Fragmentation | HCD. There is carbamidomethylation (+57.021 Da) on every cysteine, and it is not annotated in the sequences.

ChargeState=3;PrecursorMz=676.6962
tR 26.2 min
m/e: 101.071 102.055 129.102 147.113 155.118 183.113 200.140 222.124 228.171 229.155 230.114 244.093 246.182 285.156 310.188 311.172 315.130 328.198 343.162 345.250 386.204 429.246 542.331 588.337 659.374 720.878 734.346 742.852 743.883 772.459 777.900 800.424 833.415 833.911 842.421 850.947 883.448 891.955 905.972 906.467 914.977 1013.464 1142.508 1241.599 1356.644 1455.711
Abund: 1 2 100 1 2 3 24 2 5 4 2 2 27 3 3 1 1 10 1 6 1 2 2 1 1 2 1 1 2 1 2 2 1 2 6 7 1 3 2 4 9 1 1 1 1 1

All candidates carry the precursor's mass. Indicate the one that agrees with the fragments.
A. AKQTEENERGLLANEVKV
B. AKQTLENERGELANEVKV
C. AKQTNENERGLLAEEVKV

Answer: B (AKQTLENERGELANEVKV).

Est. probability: 99%
Ion assignments: 101.071 -> imm(Q); 102.055 -> imm(E); 183.113 -> b2-NH3; 200.140 -> b2; 228.171 -> y2-H2O; 229.155 -> y2-NH3; 230.114 -> internal QT; 244.093 -> internal EN; 246.182 -> y2; 310.188 -> b3-H2O; 311.172 -> b3-NH3; 315.130 -> internal ANE; 328.198 -> b3; 343.162 -> internal NEV; 345.250 -> y3; 429.246 -> b4; 542.331 -> b5; 588.337 -> y5; 659.374 -> y6; 720.878 -> b13(2+); 743.883 -> y13(2+); 772.459 -> y7; 777.900 -> b14(2+); 800.424 -> y14(2+); 833.415 -> b15-H2O(2+); 833.911 -> b15-NH3(2+); 842.421 -> b15(2+); 850.947 -> y15(2+); 883.448 -> b16-NH3(2+); 891.955 -> b16(2+); 905.972 -> y16-H2O(2+); 906.467 -> y16-NH3(2+); 914.977 -> y16(2+)